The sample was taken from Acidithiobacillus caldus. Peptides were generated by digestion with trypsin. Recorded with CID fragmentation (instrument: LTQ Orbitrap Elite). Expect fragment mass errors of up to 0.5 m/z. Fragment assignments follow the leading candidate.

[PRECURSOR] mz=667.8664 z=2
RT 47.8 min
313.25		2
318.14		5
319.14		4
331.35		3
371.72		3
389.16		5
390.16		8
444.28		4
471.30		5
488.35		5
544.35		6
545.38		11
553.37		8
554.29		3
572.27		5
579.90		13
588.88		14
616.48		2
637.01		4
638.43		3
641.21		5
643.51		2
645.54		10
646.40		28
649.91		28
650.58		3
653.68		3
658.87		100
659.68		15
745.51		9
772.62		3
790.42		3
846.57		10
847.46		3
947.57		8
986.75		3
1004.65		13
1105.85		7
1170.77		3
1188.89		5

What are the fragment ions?
| m/z | ion |
|---|---|
| 313.25 | b4-H2O |
| 331.35 | b4 |
| 488.35 | y4 |
| 545.38 | y5 |
| 553.37 | y11^2 |
| 572.27 | b7-H2O |
| 579.90 | y12-H2O^2 |
| 588.88 | y12^2 |
| 658.87 | precursor-H2O^2 |
| 745.51 | y7 |
| 790.42 | b9 |
| 846.57 | y8 |
| 847.46 | b10 |
| 947.57 | y9 |
| 986.75 | y10-H2O |
| 1004.65 | y10 |
| 1170.77 | b13-H2O |

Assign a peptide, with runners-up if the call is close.
SAATGTTSLGDLIK
Match confidence: 0.99

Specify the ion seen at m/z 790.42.
mz=790.42; ion=b9; description=the first 9 residues (SAATGTTSL), charge 1+

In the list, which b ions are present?
b4, b9 and b10.

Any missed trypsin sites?
There are none.

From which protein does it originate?
30S ribosomal protein S1 (BAE27_06585, A0A1E7YN56), residues 549 to 562.